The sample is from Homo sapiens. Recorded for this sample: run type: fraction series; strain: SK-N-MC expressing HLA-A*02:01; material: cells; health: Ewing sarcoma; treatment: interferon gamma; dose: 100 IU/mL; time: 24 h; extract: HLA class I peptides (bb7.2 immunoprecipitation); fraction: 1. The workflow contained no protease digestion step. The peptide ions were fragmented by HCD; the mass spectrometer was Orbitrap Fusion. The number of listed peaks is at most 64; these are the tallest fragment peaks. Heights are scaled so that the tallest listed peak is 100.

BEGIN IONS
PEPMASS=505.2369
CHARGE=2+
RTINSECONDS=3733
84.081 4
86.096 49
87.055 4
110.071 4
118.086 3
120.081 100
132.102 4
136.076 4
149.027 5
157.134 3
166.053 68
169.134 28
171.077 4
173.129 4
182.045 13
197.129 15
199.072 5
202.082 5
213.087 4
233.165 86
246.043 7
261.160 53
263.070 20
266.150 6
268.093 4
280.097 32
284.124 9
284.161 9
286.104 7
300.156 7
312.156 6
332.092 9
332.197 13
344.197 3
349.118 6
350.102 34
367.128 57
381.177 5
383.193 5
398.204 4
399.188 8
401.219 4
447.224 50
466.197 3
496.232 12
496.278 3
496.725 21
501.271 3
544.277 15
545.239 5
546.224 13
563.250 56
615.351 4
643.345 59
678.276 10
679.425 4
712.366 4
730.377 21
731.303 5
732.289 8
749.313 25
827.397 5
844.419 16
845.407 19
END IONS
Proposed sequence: FLADPVSNM(+15.99)
Confidence: firm
Mods: oxidation on M9
Formula: C44H68N10O15S
Monoisotopic mass: 1008.4586 Da
Error: +0.6 ppm
Cleavages seen: 7 of 8
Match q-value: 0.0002
From protein: Protein YIF1B (YIF1B, Q5BJH7)
Residues the ladder does not order: F1-L2
Annotated peaks: 166.053 = y1 | 280.097 = y2 | 367.128 = y3 | 466.197 = y4 | 563.250 = y5 | 678.276 = y6 | 749.313 = y7 | 261.160 = b2 | 332.197 = b3 | 447.224 = b4 | 544.277 = b5 | 643.345 = b6 | 730.377 = b7 | 844.419 = b8 | 263.070 = y2-NH3 | 349.118 = y3-H2O | 350.102 = y3-NH3 | 545.239 = y5-H2O | 546.224 = y5-NH3 | 731.303 = y7-H2O | 732.289 = y7-NH3 | 712.366 = b7-H2O | 827.397 = b8-NH3 | 233.165 = a2 | 615.351 = a6 | 496.232 = precursor-H2O++ | 496.725 = precursor-NH3++ | 169.134 = PV-CO internal | 197.129 = PV internal | 202.082 = SN internal | 213.087 = DP internal | 266.150 = PVS-H2O internal | 284.124 = ADP internal | 284.161 = PVS internal | 300.156 = LAD internal | 312.156 = DPV internal | 383.193 = ADPV internal | 398.204 = PVSN internal | 399.188 = DPVS internal | 86.096 = imm L/I | 87.055 = imm N | 120.081 = imm F